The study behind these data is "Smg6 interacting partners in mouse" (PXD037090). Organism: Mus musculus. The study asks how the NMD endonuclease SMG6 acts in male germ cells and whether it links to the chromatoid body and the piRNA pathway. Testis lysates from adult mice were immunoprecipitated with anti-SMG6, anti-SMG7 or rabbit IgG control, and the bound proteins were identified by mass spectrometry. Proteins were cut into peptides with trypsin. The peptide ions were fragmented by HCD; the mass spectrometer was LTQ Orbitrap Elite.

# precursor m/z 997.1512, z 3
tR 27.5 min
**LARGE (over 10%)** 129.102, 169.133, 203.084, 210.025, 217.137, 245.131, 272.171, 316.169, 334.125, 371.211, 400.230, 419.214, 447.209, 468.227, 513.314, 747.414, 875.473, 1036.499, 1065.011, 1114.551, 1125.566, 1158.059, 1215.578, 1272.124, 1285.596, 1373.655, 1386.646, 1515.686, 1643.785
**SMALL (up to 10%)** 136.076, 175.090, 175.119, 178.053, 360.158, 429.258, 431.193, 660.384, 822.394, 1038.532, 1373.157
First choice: LMAMIDSVGPMTVKETC(+57.02)SYQSFLQPR 0.99
Modifications: carbamidomethylation on C17 | Precursor error: +3.4 ppm | Bonds covered: 21 of 25 | Organism: Mus musculus
Interpreted peaks: 316.169 [b3], 245.131 [b2], 217.137 [a2], 272.171 [y2], 1065.011 [y18(2+)], 1215.578 [y21(2+)], 203.084 [int MA], 447.209 [b4], 747.414 [y6], 1515.686 [y12], 400.230 [y3], 1036.499 [y17(2+)], 1158.059 [y20(2+)], 1373.655 [y24(2+) isotope], 1643.785 [y13], 1386.646 [y11], 1272.124 [y22(2+)], 875.473 [y7], 334.125 [int MAM], 419.214 [a4], 1285.596 [y10], 1125.566 [y9], 1114.551 [y19(2+)], 513.314 [y4], 822.394 [y13(2+)], 175.090 [int MA-CO], 660.384 [y5], 1373.157 [y24(2+)], 1038.532 [y8], 431.193 [int AMID], 175.119 [y1], 136.076 [immonium Y], 360.158 [int MID]